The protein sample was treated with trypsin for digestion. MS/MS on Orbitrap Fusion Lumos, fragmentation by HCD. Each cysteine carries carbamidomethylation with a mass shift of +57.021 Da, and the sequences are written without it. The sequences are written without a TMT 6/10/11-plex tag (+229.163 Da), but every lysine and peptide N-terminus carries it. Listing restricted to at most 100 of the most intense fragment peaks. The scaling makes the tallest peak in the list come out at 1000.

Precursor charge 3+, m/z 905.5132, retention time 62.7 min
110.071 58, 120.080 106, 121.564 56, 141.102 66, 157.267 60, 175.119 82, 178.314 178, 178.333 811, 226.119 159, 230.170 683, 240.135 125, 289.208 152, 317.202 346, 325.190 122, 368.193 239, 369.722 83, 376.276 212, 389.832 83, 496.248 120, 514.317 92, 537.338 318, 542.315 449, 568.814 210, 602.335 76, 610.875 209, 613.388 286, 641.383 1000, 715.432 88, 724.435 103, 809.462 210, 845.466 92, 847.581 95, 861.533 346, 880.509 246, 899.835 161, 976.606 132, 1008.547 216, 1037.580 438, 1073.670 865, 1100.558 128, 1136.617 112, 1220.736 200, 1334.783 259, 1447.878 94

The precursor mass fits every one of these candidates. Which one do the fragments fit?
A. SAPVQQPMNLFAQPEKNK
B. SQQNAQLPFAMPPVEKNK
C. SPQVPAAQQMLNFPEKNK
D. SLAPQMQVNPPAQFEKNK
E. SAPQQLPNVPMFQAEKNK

C, peptide SPQVPAAQQMLNFPEKNK.

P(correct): 99%
Explained peaks: 641.383 is b4, 1073.670 is y5, 230.170 is tag ion, 542.315 is b3, 1037.580 is y14++, 317.202 is b1, 537.338 is y5++, 613.388 is a4, 1334.783 is y7, 880.509 is b7, 368.193 is int(PAAQ), 376.276 is y1, 809.462 is b6, 610.875 is y6++, 1220.736 is y6, 899.835 is precursor-NH3+++, 226.119 is int(PQ), 289.208 is a1, 976.606 is y4, 240.135 is int(PAA), 496.248 is int(PAAQQ), 1136.617 is b9, 120.080 is imm. F, 724.435 is y8++, 847.581 is y3, 1447.878 is y8, 514.317 is a3, 845.466 is y10-NH3++, 715.432 is y8-H2O++